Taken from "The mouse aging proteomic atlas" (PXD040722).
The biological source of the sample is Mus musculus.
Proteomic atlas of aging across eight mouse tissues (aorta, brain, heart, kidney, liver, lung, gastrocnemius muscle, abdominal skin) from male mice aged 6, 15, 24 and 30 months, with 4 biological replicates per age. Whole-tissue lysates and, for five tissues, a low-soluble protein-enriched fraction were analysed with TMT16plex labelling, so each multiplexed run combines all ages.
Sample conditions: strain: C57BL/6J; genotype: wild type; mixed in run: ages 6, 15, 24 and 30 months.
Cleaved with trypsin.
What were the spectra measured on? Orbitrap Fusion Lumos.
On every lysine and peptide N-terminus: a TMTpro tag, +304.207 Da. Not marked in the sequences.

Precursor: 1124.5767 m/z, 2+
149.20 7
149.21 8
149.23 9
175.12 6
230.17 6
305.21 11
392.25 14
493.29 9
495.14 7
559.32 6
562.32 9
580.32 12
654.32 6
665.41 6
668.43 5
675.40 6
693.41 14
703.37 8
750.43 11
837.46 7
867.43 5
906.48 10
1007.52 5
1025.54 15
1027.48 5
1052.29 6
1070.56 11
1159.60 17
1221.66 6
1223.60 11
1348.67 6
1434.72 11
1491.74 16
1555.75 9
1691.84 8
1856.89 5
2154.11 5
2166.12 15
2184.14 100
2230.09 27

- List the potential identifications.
  STSIGSSTPVFSM[+15.9949]SSPISR, 99%

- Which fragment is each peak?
  y1 = 175.12, tag ion = 305.21, b1 = 392.25, b2 = 493.29, y5 = 559.32, b3-H2O = 562.32, b3 = 580.32, y12-NH3++ = 654.32, a4 = 665.41, b4-H2O = 675.40, b4 = 693.41, b5 = 750.43, b6 = 837.46, b7-H2O = 906.48, b8-H2O = 1007.52, b8 = 1025.54, y9 = 1027.48, y11-CH4SO = 1159.60, b10 = 1221.66, y11 = 1223.60, y14-CH4SO = 1434.72, y15-CH4SO = 1491.74, y15 = 1555.75, y17-CH4SO = 1691.84, y18 = 1856.89

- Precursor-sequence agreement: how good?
  The expected m/z is 1124.5762, making the error +0.5 ppm.

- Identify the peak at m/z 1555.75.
  The signal at m/z 1555.75 is annotated y15: the last 15 residues (GSSTPVFSMSSPISR), charge 1+.